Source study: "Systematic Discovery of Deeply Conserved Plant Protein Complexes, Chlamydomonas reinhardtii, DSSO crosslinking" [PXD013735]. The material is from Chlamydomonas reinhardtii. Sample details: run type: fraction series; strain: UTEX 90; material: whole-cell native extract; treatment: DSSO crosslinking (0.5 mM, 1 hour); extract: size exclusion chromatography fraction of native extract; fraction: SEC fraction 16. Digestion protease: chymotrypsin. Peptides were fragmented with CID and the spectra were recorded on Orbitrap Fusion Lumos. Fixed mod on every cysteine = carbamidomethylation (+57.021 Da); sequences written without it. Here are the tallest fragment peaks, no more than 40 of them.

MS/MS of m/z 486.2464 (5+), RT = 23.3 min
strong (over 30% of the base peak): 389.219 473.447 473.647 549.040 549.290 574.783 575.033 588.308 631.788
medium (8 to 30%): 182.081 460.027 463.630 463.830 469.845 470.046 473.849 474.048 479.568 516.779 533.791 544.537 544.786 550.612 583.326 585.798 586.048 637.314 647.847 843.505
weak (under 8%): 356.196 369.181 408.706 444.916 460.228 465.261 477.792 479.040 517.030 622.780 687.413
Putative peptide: SM[Oxidation]EERKQEVEVHRDGLRAEL
Match confidence: toss-up, 60%
Competing matches: none
Neutral mass: 2426.196 Da
Labelled peaks: 356.196 [y9 3+]; 389.219 [y10 3+]; 465.261 [y8 2+]; 473.447 [precursor-CH4SO 5+]; 473.647 [precursor-CH4SO 5+ M+1]; 473.849 [precursor-CH4SO 5+ M+2]; 474.048 [precursor-CH4SO 5+ M+3]; 533.791 [y9 2+]; 583.326 [y10 2+]; 622.780 [b10-H2O 2+]; 631.788 [b10 2+]; 647.847 [y11 2+]